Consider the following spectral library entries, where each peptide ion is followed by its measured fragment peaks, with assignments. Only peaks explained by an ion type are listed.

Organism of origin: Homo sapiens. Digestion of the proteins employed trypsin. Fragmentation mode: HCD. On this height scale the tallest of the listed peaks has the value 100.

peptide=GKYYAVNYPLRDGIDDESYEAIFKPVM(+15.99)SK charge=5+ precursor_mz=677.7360
120.081	21	imm. F
129.102	35	y(1)-H2O
136.076	100	imm. Y
147.113	5	y(1)
186.124	8	b(2)
197.128	6	internal PV
223.107	12	internal SY-CO
234.145	5	y(2)
251.102	7	internal SY
276.170	7	internal FK
293.113	7	internal YE
299.138	7	internal YY-CO
327.133	5	internal YY
331.176	6	b(3)-H2O
344.163	4	internal PVM(+15.99)
349.187	6	b(3)
364.150	5	y(3)-NH3
380.144	5	internal ESY
381.180	5	y(3)
398.170	6	internal YYA
451.181	6	internal SYEA
512.252	4	b(4)
513.303	16	y(5)-CH4SO
518.796	7	y(9)++
577.301	35	y(5)
583.288	11	b(5)
641.396	5	y(6)-CH4SO
664.849	7	y(11)++
682.358	10	b(6)
705.397	11	y(6)
708.365	12	y(12)++
779.370	5	b(7)-NH3
788.471	9	y(7)-CH4SO
796.399	17	b(7)
809.400	10	y(21)+++
852.464	20	y(7)
901.553	5	y(8)-CH4SO
965.547	8	y(8)
972.586	5	y(9)-CH4SO
1036.587	8	y(9)
1165.635	4	y(10)
Match confidence: 99%

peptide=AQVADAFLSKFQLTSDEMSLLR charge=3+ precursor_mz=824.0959
120.081	9	imm. F
175.119	10	y(1)
183.077	29	b(2)-NH3
200.104	100	b(2)
299.174	34	b(3)
370.211	8	b(4)
401.288	9	y(3)
488.320	27	y(4)
619.364	11	y(5)
748.398	15	y(6)
863.431	11	y(7)
950.459	38	y(8)
1051.518	66	y(9)
1164.591	16	y(10)
Match confidence: 99%

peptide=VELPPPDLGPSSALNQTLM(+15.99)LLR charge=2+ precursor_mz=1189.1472
175.119	5	y(1)
195.114	1	internal PP
201.124	3	a(2)
213.088	2	internal PD
229.119	7	b(2)
288.205	2	y(2)
310.140	6	internal PPD
326.173	3	internal PDL
342.203	2	b(3)
401.288	3	y(3)
407.194	25	internal PPPD
423.226	3	internal PPDL
439.257	3	b(4)
484.325	1	y(4)-CH4SO
508.316	1	a(5)
520.278	6	internal PPPDL
536.309	2	b(5)
548.325	3	y(4)
577.300	2	internal PPPDLG
661.409	2	y(5)
748.389	2	b(7)
833.478	2	a(8)
861.473	7	b(8)
889.493	1	y(17)-CH4SO++
890.506	4	y(7)
918.495	3	b(9)
921.504	3	y(17)++
938.026	2	y(18)-CH4SO++
970.024	7	y(18)++
986.551	22	y(8)-H2O
1004.563	3	y(8)
1009.536	2	y(19)-H2O++
1018.551	100	y(19)++
1043.094	1	y(20)-CH4SO++
1043.593	2	y(20)-CH4SO++ 13C
1075.089	7	y(20)++
1117.638	2	y(9)
1275.702	1	y(11)
1395.791	1	y(13)-CH4SO
1459.803	4	y(13)
1516.818	8	y(14)
1629.912	6	y(15)
1841.986	2	y(17)
1939.022	3	y(18)
Match confidence: 99%

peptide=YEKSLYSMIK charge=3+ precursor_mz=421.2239
102.056	3	imm. E
104.054	4	imm. M
129.103	28	y(1)-H2O
130.087	11	y(1)-NH3
136.077	100	imm. Y
147.114	17	y(1)
173.129	3	internal SL-CO
191.086	4	internal SM-CO
201.125	3	internal SL
219.081	7	internal SM
240.135	7	internal EK-H2O
242.188	2	y(2)-H2O
258.147	2	internal EK
260.198	12	y(2)
265.120	7	a(2)
293.113	3	b(2)
364.135	3	internal YSM-H2O
382.146	2	internal YSM
391.240	4	y(3)
478.273	18	y(4)
485.279	2	y(8)++
508.243	2	b(4)
540.794	2	y(9)-H2O++
541.293	3	y(9)-NH3++
593.331	2	a(5)
603.315	2	b(5)-H2O
621.331	3	b(5)
641.336	7	y(5)
841.449	5	y(7)
Match confidence: 99%

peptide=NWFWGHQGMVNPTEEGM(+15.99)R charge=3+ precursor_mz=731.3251
102.056	7	imm. E
104.054	7	imm. M
110.072	25	imm. H
120.082	22	imm. F
159.093	56	imm. W
171.113	10	internal PT-CO
175.120	18	y(1)
199.109	8	internal PT
266.126	7	internal HQ
273.136	100	a(2)
283.120	11	b(2)-H2O
284.103	16	b(2)-NH3
301.131	44	b(2)
315.180	12	y(3)-CH4SO
323.148	7	internal GHQ
379.179	14	y(3)
381.172	7	internal WGH
386.188	9	y(7)-CH4SO++
418.187	43	y(7)++
444.221	12	y(4)-CH4SO
448.201	28	b(3)
508.222	16	y(4)
573.264	15	y(5)-CH4SO
637.264	21	y(5)
674.313	15	y(6)-CH4SO
738.314	19	y(6)
771.367	54	y(7)-CH4SO
835.366	51	y(7)
885.410	20	y(8)-CH4SO
914.418	7	y(16)-CH4SO++
914.925	10	y(16)-CH4SO++ 13C
946.417	11	y(16)++
949.407	17	y(8)
1013.443	9	b(8)
1144.481	9	b(9)
Match confidence: 99%